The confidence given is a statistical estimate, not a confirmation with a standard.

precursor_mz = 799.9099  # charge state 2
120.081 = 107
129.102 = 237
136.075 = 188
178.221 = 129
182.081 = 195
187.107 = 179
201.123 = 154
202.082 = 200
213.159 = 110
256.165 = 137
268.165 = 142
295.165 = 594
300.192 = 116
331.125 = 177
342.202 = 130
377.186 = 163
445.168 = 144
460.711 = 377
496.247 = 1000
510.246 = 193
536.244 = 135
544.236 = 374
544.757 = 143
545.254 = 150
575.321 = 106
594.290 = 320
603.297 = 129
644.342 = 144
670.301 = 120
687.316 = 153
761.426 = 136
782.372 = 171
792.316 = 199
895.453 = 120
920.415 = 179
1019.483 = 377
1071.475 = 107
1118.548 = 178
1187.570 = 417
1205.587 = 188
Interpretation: NSENVTM[Oxidation]KVVSVLY
Reliability: confident, 99%
Runners-up: n/a
Elemental formula: C69H115N17O24S
Theoretical neutral mass: 1597.8022 Da
Share of listed intensity explained: 60%
Backbone bonds with an ion: 11 of 13
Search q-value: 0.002
From protein: V-set domain-containing T-cell activation inhibitor 1 (VTCN1, Q7Z7D3)
Residues whose order the peaks leave open: N1-S2, T6-M7
Assignments:
295.165  y2
1187.570  b11-H2O
460.711  b8^2+
1019.483  b9
544.236  b5
594.290  b11-H2O^2+
202.082  b2
792.316  b7
182.081  y1
510.246  b9^2+
1205.587  b11
136.075  imm. Y
187.107  internal-VS
920.415  b8
1118.548  b10
331.125  b3
377.186  internal-TM[Oxidation]K
201.123  internal-VT
445.168  b4
603.297  b11^2+
300.192  internal-SVL
213.159  internal-VL

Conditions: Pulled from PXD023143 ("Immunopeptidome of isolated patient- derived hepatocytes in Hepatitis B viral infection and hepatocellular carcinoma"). The specimen is from Homo sapiens. Sample details: extract: HLA-I bound peptides (immunoprecipitation). Was there a digestion step? No, the peptides were measured without protease treatment. Instrument: Orbitrap Fusion Lumos, HCD.